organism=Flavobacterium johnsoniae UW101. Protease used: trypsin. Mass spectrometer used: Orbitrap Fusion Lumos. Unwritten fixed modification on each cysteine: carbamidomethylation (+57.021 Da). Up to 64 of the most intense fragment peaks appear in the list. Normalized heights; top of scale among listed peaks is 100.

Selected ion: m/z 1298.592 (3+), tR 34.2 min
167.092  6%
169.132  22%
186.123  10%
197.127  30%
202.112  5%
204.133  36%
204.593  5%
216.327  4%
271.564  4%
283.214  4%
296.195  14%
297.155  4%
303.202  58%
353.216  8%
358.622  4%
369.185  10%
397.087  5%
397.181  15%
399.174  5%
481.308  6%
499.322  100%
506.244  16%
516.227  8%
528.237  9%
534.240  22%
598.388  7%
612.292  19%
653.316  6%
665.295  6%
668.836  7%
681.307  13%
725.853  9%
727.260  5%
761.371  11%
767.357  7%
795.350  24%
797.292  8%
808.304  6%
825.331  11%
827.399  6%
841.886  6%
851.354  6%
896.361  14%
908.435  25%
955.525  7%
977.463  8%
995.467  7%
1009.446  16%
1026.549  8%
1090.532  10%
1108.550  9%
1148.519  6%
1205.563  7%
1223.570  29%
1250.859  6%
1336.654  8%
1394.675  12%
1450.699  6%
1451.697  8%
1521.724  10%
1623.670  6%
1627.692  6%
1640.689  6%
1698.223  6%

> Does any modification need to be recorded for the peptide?
Modifications to report: none.

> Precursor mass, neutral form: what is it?
3892.754 Da, i.e. (m/z − 1.00728) × 3.

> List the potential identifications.
TTGHHFNLSIDLNACTGCGACVIACHAENNVPVVGK
How sure: 0.99

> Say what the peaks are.
169.132 int VP-CO, 186.123 y2-H2O, 197.127 int VP, 204.133 y2, 296.195 int VPV, 303.202 y3, 353.216 int PVVG, 369.185 a4, 397.181 b4, 399.174 int HFN, 499.322 y5, 506.244 a5, 516.227 b5-H2O, 534.240 b5, 598.388 y6, 612.292 b11 2+, 653.316 y12-H2O 2+, 668.836 b12 2+, 681.307 b6, 725.853 b13 2+, 761.371 b14 2+, 767.357 a7, 795.350 b7, 908.435 b8, 955.525 y9, 977.463 b9-H2O, 995.467 b9, 1026.549 y10, 1090.532 b10-H2O, 1108.550 b10, 1205.563 b11-H2O, 1223.570 b11, 1336.654 b12, 1394.675 y13, 1450.699 b13, 1451.697 b13 isotope, 1521.724 b14, 1698.223 b31 2+

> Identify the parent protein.
4Fe-4S ferredoxin, iron-sulfur binding domain protein (Fjoh_1635, A5FJF2), residues 749 to 784.

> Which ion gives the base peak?
m/z 499.322: y5, the last 5 residues (PVVGK), charge 1+.